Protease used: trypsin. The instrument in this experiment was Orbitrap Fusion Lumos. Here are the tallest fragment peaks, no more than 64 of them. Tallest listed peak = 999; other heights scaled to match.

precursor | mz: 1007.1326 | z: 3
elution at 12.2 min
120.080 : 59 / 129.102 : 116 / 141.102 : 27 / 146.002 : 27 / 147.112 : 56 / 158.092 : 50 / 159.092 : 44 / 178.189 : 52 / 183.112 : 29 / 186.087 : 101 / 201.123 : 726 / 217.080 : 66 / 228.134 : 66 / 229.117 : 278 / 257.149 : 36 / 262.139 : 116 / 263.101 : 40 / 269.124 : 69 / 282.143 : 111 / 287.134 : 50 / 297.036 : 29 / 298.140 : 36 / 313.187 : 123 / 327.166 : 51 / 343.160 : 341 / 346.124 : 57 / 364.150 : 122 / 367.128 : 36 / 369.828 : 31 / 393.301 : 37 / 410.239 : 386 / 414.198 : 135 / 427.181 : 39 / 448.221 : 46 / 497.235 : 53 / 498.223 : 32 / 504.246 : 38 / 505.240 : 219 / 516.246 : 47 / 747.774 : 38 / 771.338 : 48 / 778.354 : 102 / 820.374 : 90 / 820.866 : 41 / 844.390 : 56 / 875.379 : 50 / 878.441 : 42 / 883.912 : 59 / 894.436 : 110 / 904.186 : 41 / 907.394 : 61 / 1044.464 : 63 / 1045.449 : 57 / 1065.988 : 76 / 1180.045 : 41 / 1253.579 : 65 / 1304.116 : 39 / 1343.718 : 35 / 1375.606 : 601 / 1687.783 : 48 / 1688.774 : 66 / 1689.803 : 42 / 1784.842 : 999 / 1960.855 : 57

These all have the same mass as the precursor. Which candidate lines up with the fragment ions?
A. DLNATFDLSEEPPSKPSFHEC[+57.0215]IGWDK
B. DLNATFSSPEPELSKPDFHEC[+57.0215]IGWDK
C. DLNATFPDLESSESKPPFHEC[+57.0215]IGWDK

DLNATFDLSEEPPSKPSFHEC[+57.0215]IGWDK, choice A. Per candidate, the matched b and y ions number 14 for A, 10 for B and 10 for C.

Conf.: 0.99
Identified fragments: 1784.842 y15, 201.123 a2, 1375.606 y11, 410.239 internal PPSK, 343.160 b3, 229.117 b2, 505.240 y4, 414.198 b4, 313.187 internal PSK, 364.150 internal TFD, 129.102 y1-H2O, 262.139 y2, 282.143 internal PPS, 778.354 y6, 186.087 internal NA, 269.124 internal NAT-H2O, 217.080 internal SE, 1688.774 y14 isotope, 228.134 internal LN, 1044.464 y8, 907.394 y7, 883.912 y15-H2O++, 120.080 immonium F, 346.124 internal SEE, 844.390 y14++, 147.112 y1, 497.235 b5-H2O, 158.092 internal NA-CO, 287.134 internal NAT, 1687.783 y14, 448.221 y3, 159.092 immonium W, 263.101 internal FD, 498.223 b5-NH3